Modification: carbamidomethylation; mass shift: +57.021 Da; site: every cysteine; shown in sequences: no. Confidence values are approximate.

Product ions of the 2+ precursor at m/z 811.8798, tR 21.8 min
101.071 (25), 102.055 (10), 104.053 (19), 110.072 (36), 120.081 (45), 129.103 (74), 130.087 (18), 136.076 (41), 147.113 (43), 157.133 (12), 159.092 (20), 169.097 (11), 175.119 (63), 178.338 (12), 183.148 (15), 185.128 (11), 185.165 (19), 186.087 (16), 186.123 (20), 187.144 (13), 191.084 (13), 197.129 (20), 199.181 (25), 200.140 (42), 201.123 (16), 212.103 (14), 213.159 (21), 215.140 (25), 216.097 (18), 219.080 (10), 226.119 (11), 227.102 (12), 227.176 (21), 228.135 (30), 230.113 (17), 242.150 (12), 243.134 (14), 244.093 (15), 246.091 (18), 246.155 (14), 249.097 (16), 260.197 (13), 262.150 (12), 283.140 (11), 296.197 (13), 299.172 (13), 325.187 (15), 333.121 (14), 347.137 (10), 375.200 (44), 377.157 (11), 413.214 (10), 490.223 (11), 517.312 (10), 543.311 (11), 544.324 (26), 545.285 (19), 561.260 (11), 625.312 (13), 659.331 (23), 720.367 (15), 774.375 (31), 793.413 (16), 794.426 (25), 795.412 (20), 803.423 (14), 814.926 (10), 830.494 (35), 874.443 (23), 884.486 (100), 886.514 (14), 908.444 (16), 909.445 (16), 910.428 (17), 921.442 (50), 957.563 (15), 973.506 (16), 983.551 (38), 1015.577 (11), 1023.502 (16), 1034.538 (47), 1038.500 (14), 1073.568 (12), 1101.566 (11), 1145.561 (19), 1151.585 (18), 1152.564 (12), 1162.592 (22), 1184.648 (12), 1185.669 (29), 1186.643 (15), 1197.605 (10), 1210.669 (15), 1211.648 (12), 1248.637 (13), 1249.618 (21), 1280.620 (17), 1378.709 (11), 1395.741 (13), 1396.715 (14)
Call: MNSQQLFDDLQQR (99%)
Molecular formula: C67H107N21O24S
Calculated monoisotopic mass: 1621.7519 Da
Backbone bonds with an ion: 8 of 12
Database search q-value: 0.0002
Protein: Tyrosine--tRNA ligase 1 (tyrS1, Q9KUQ0)
Organism: Vibrio cholerae
Measured neutral mass: 1621.745 Da
Stretches of unproven order: M1-N2, L10-Q12
Matched peaks: 101.071 imm. Q, 104.053 imm. M, 120.081 imm. F, 175.119 y_1, 246.091 b_2, 333.121 b_3, 544.324 y_4, 774.375 y_6, 921.442 y_7, 1034.538 y_8, 1145.561 y_9-NH3, 1162.592 y_9
Likely also present: NIGQNIVPIIADEAR/2 at m/z 811.95, with 228.135 b_2, 246.155 y_2, 375.200 y_3, 413.214 b_4, 490.223 y_4, 561.260 y_5, 884.486 y_8, 983.551 y_9

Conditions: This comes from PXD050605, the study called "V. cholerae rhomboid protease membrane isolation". Taxon: Vibrio cholerae O1 biovar El Tor str. N16961. Conditions of this sample: strain: N16961; material: membrane fraction; fraction: gel band 10. Digest: trypsin. Instrument = Orbitrap Fusion Lumos.